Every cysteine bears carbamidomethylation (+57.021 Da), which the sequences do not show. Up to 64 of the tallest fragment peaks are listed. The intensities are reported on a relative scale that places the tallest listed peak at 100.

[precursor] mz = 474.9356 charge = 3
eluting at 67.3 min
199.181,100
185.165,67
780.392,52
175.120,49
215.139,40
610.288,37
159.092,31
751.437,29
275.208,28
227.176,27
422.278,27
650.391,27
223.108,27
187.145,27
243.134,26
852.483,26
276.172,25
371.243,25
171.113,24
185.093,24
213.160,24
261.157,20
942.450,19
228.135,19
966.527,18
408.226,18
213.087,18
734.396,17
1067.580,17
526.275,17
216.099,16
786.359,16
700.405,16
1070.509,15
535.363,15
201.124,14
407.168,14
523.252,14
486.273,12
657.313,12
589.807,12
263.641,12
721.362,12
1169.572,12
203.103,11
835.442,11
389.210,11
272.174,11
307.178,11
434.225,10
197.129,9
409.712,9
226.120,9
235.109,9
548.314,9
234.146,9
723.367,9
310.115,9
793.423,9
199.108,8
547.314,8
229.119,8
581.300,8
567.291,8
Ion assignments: 275.208 is y2 +KK, 422.278 is y3 +F, 535.363 is y4 +I, 650.391 is y5 +D, 751.437 is y6 +T, 852.483 is y7 +T, 966.527 is y8 +N, 1067.580 is y9 +T, 227.176 is b2 +LL, 589.807 is y10-H2O++, 199.181 is a2
Potential peptides:
  LLETNTTDIFKK	99%
Chemical formula: C64H107N15O21 | Share of listed intensity explained: 25% | Backbone bonds with an ion: 9 of 11 | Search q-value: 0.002 | Measured neutral mass: 1421.785 Da | Residues the ladder does not order: none

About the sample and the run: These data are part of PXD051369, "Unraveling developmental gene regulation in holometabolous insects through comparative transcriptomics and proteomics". Material from Bombyx mori was analysed. Conditions of this sample: material: whole animal; time: pupa, day 3 post-pupation; stage: pupa. The sample was digested using trypsin. The mass spectrometer used was Orbitrap Exploris 480, with HCD as the fragmentation method.